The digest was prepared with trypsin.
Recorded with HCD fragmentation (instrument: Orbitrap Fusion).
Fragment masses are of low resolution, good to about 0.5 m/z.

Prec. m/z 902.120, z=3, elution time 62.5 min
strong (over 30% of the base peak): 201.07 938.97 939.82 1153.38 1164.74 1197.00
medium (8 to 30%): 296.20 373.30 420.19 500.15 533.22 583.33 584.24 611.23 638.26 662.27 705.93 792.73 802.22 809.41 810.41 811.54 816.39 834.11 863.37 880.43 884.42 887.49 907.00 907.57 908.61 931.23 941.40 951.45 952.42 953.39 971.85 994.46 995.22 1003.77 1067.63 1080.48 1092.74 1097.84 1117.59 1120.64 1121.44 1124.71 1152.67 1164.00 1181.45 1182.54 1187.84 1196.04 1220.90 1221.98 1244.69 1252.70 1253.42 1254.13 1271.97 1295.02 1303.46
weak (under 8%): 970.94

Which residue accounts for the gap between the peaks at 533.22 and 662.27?
The match is glutamate (E): gap 129.05, residue mass 129.04.

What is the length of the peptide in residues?
Residue count: 25.

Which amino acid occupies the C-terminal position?
Lysine (K)

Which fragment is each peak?
420.19 = y4+, 533.22 = y5+ +L, 662.27 = y6+ +E, 809.41 = y7+ +M[+15.9949], 880.43 = y8+ +A, 951.45 = y9+ +A, 1080.48 = y10+ +E, 1181.45 = y11+ +T, 834.11 = y15++, 938.97 = y17++ +PI, 1152.67 = y21++, 1196.04 = y22++ +S, 1252.70 = y23++ +L, 1303.46 = y24++ +T, 201.07 = b2+ +VT, 296.20 = b3-H2O+, 939.82 = b18-H2O++ or b18-NH3++, 952.42 = y9+ isotope

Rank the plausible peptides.
VTLSGNQQPIRTDITEAAM[+15.9949]ELGSEK [0.99]

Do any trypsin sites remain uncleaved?
1, located after R11.

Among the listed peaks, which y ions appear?
y4, y5, y6, y7, y8, y9, y10, y11, y15, y17, y21, y22, y23 and y24.